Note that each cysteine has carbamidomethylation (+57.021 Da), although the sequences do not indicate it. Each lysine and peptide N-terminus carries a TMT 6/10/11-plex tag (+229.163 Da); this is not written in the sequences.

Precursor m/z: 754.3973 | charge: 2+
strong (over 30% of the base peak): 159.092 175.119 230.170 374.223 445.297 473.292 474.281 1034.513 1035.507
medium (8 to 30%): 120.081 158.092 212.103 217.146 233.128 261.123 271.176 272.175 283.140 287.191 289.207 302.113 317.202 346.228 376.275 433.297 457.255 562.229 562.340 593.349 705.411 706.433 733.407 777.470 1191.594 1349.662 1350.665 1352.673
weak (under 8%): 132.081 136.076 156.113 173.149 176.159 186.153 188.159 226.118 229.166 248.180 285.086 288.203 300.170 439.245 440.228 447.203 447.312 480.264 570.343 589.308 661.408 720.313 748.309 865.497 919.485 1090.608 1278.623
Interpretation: SGVPYWDWLR
Estimated confidence: almost certain, 99%
Theoretical neutral mass: 1506.7822 Da
Bonds covered: 9 of 9
Source protein: Hemocyanin type 2 (A0A7R6MNQ8)
Ions assigned: 136.076 -> immonium Y, 158.092 -> y1-NH3, 159.092 -> immonium W, 175.119 -> y1, 230.170 -> cleaved tag, 233.128 -> PY-CO internal, 261.123 -> PY internal, 271.176 -> y2-NH3, 272.175 -> WL-CO internal, 288.203 -> y2, 289.207 -> a1, 300.170 -> WL internal, 302.113 -> WD internal, 317.202 -> b1, 346.228 -> a2, 374.223 -> b2, 445.297 -> a3, 447.203 -> PYW internal, 457.255 -> y3-NH3, 473.292 -> b3, 474.281 -> y3, 562.229 -> PYWD internal, 570.343 -> b4, 589.308 -> y4, 705.411 -> a5, 733.407 -> b5, 748.309 -> PYWDW internal, 919.485 -> b6, 1034.513 -> b7, 1035.507 -> y7, 1191.594 -> y9

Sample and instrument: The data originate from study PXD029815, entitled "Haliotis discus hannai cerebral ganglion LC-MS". The biological material was derived from Haliotis discus hannai. Sample conditions: run type: fraction series; material: cerebral ganglion; time of day: 00:00 (group D) and 12:00 (group L) mixed in TMT set. Digest: trypsin. For these measurements the instrument was LTQ FT and fragmentation was done by HCD.